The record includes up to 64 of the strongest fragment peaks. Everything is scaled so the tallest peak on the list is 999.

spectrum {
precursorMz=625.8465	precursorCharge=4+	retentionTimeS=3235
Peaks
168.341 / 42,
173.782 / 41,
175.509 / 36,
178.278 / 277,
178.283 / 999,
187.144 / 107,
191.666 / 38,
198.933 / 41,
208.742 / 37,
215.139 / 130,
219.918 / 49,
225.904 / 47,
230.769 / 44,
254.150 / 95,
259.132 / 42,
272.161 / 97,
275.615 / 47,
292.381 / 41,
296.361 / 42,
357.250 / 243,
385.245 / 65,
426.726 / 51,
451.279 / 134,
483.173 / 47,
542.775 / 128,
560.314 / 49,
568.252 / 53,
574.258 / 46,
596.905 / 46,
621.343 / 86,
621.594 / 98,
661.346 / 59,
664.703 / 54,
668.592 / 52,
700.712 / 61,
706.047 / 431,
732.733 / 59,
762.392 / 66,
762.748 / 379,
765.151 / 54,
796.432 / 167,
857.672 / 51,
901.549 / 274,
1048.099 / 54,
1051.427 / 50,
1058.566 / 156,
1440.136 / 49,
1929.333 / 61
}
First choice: ITGIPIRPQFEESMPVGPIYKK
Chance of being right: 0.90
Theoretical neutral mass: 2499.3560 Da; Precursor error: +0.4 ppm; Explained intensity: 47%; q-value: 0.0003; Protein match: Processive diacylglycerol beta-glucosyltransferase (ugtP, P54166); Location: 174-195; Species: Bacillus subtilis; Neutral mass: 2499.357 Da; Residues whose order the peaks leave open: P5-E12, S13-M14, P15-K22
Ion assignments: 187.14 a2, 215.14 b2, 254.15 b3-H2O, 272.16 b3, 357.25 a4, 385.25 b4, 451.28 y8++, 560.31 y10++, 621.34 precursor-H2O++++, 621.59 precursor-NH3++++, 706.05 y18+++, 762.75 y20+++, 796.43 y21+++, 901.55 y8, 1058.57 y18++

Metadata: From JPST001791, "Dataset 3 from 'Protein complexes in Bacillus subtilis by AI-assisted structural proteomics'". The material is from Bacillus subtilis subsp. subtilis str. 168. Experimental condition: strain: 168; material: cells, soluble proteome; treatment: in-cell crosslinking with DSSO; extract: crosslinked peptides enriched by cation exchange and size exclusion chromatography. The enzyme used for digestion was trypsin. Instrument: Orbitrap Fusion Lumos.